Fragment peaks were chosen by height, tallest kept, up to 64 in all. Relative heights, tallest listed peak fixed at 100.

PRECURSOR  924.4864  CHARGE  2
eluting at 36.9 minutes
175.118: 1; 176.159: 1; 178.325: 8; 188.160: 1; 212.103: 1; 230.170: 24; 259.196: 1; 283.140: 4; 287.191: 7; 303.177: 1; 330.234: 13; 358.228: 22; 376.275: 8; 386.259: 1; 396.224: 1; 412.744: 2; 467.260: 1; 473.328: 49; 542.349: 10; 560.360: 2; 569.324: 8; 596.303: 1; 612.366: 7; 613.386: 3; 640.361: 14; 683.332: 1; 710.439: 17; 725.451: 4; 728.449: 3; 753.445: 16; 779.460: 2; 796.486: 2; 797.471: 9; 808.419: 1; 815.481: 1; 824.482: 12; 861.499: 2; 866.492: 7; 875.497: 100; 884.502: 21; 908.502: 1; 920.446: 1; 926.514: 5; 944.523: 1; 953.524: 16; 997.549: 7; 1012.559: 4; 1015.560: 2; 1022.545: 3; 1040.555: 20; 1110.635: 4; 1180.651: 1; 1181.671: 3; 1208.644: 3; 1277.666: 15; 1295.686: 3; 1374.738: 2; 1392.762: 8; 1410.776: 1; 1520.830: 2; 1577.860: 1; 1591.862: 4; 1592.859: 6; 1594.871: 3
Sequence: [+229.1629]-GAPNALAESPAS[+79.9663]PK[+229.1629] (high, 99%)
Modified residues: a TMT 6/10/11-plex tag on the N-terminus, phosphorylation on S12 and a TMT 6/10/11-plex tag on K14 | Error: -0.7 ppm | Bonds covered: 11 of 13 | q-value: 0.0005 | Source protein: Nascent polypeptide-associated complex subunit alpha, muscle-specific form (Naca, P70670) | Position in protein: 1274-1287 | Precursor neutral mass: 1846.958 Da | Residues the ladder does not order: P3-N4, P10-A11
Fragment annotation: [(212.10, "int(PN)"), (230.17, "tag ion"), (259.20, "a1"), (283.14, "int(APN)"), (287.19, "b1"), (330.23, "a2"), (358.23, "b2"), (376.28, "y1"), (396.22, "int(PNAL)"), (467.26, "int(PNALA)"), (473.33, "y2"), (542.35, "y3-H3PO4"), (569.32, "b4"), (596.30, "int(PNALAE)"), (612.37, "a5"), (613.39, "y4-H3PO4"), (640.36, "b5"), (710.44, "y5-H3PO4"), (725.45, "a6"), (753.45, "b6"), (796.49, "a7"), (797.47, "y6-H3PO4"), (808.42, "y5"), (824.48, "b7"), (875.50, "precursor-H3PO4 2+"), (926.51, "y7-H3PO4"), (953.52, "b8"), (997.55, "y8-H3PO4"), (1012.56, "a9"), (1022.55, "b9-H2O"), (1040.56, "b9"), (1110.64, "y9-H3PO4"), (1180.65, "a11"), (1181.67, "y10-H3PO4"), (1208.64, "b11"), (1277.67, "b12-H3PO4"), (1392.76, "y12-H3PO4")]

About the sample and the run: The analysed material came from Mus musculus. Sample details: strain: C57BL/6J; material: quadriceps muscle; extract: TiO2 phosphopeptide enrichment (acetyl-lysine flow-through); sex: female; mixed groups: young, aged, aged + Corylin, pooled reference. Digestion of the proteins employed trypsin. The mass spectrometer was Orbitrap Fusion Lumos.